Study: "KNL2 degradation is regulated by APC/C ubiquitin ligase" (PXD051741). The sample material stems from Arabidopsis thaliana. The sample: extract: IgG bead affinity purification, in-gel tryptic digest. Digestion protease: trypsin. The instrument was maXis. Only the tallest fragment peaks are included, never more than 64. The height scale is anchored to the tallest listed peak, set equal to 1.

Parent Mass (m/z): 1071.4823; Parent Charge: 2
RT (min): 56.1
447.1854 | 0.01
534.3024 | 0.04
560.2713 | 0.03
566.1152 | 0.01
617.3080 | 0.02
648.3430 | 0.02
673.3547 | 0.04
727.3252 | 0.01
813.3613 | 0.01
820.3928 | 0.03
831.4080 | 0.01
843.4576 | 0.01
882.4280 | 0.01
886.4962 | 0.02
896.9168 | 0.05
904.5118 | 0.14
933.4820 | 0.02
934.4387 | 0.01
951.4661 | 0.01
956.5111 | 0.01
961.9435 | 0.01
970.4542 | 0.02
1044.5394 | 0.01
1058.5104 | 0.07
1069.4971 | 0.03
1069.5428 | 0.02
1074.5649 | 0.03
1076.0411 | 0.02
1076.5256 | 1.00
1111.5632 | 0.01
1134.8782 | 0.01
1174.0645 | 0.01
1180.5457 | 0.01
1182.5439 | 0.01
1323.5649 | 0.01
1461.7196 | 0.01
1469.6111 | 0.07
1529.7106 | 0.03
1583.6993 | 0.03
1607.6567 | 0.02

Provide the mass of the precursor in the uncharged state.
It comes to 2140.950 Da, via (m/z − 1.00728) × 2.

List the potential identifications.
SDFPIIC[Carbamidomethyl]ESC[Carbamidomethyl]LGDNPYVR
Posterior probability: 99%
Close rivals: none in contention

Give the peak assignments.
447.19 -> b4, 534.30 -> y4, 560.27 -> b5, 648.34 -> y5, 673.35 -> b6, 820.39 -> y7, 896.92 -> y15²⁺, 933.48 -> y8, 961.94 -> y16-NH3²⁺, 970.45 -> y16²⁺, 1180.55 -> y10, 1469.61 -> y12

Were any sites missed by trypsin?
None present.